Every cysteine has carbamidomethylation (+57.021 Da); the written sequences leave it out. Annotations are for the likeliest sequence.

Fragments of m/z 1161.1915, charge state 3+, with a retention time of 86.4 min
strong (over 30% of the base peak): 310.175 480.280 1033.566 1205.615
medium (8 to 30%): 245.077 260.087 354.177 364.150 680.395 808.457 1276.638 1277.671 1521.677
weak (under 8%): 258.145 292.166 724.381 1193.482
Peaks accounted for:
y10: 1033.57
y2: 310.18
y4: 480.28
y12: 1205.62
y8: 808.46
y6: 680.40
int PQGA: 354.18
int TFD: 364.15
int DE: 245.08
y13: 1276.64
int SGD: 260.09
y2-18: 292.17
int SIG: 258.15
Top candidate: IINDGGTADYDGYSGDVTFDEAGDPQGASIGIYK - weak
Measured neutral mass: 3480.553 Da

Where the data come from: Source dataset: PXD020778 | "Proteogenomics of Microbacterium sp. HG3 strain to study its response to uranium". Organism: Microbacterium sp. Recorded for this sample: strain: HG3. The proteins underwent trypsin digestion. The mass spectrometer was Q Exactive HF.